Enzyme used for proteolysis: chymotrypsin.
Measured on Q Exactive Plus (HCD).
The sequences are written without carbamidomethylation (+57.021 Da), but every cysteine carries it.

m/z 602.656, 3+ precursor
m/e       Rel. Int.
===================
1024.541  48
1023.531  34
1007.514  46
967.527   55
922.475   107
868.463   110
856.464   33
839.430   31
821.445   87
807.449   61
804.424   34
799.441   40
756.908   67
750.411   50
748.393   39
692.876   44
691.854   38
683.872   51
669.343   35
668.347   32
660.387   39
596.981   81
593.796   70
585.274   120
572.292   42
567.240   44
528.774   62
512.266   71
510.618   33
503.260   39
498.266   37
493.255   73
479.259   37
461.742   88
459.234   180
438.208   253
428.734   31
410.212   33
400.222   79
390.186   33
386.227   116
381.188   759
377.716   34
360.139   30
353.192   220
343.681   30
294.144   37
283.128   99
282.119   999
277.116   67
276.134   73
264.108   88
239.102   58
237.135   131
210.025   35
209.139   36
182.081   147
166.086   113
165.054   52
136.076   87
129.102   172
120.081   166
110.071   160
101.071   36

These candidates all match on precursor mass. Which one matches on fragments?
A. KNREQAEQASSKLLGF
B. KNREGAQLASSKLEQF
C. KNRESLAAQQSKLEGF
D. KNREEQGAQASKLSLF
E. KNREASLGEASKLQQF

Selected: E, KNREASLGEASKLQQF. The matched b and y ions number 2 for A, 4 for B, 5 for C, 2 for D and 16 for E.

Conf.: high, 99%
Peak labels: F immonium at 120.081 | y(1) at 166.086 | y(7) at 821.445 | precursor-NH3+++ at 596.981 | b(7)++ at 400.222 | y(2)-H2O at 276.134 | b(9)++ at 493.255 | b(14)++ at 756.908 | y(2)-NH3 at 277.116 | b(10)++ at 528.774 | b(13)-H2O++ at 683.872 | y(6) at 750.411 | y(9) at 1007.514 | b(13)++ at 692.876 | b(11)++ at 572.292 | b(7) at 799.441 | b(14)-NH3++ at 748.393 | y(2) at 294.144 | Q immonium at 101.071 | y(7)-NH3 at 804.424 | b(8) at 856.464 | b(6)-H2O at 668.347 | y(15)++ at 839.430 | b(8)++ at 428.734 | b(6)++ at 343.681